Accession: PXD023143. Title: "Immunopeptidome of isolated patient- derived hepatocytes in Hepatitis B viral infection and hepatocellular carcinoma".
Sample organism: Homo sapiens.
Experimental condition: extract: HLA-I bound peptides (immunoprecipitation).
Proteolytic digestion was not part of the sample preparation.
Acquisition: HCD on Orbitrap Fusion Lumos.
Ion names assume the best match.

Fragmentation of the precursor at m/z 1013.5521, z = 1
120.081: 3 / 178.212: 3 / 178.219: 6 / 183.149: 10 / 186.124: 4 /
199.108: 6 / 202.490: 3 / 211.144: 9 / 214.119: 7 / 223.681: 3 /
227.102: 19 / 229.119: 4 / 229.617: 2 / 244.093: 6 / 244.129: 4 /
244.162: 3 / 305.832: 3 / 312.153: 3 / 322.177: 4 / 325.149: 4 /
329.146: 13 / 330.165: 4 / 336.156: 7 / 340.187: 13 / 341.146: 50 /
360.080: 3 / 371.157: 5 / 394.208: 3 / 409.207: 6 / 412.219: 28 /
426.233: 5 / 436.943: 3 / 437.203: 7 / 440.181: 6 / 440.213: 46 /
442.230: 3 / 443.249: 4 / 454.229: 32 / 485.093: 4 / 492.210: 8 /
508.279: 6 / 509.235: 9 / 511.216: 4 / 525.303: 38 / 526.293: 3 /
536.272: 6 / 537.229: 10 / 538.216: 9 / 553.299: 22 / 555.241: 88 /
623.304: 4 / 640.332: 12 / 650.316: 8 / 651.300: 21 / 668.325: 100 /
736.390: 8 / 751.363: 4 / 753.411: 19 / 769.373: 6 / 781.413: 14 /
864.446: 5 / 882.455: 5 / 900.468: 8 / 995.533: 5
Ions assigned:
y8: 900.468
b2 +IP: 211.144
b3 +E: 340.187
b4 +N: 454.229
b5 +V: 553.299
b6 +D: 668.325
b7 +I: 781.413
b8 +T: 882.455
y4-H2O: 443.249
b4-NH3: 437.203
b5-NH3: 536.272
b6-H2O: 650.316
b6-NH3: 651.300
b8-H2O: 864.446
a2: 183.149
a4: 426.233
a5: 525.303
a6: 640.332
a7: 753.411
prec-H2O: 995.533
DIT-H2O internal: 312.153
NVD internal: 329.146
DIT internal: 330.165
PEN internal: 341.146
PENV internal: 440.213
NVDI internal: 442.230
PENVD internal: 555.241
Proposed peptides:
1) IPENVDITL, near certain, 99%
Mods: none
Molecular formula: C45H76N10O16
Precursor mass error: +0.7 ppm
Bonds covered: 8 of 8
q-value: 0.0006
From protein: Large ribosomal subunit protein uL6 (RPL9, P32969)
Taxon: Homo sapiens
Neutral mass: 1012.545 Da
Stretches of unproven order: none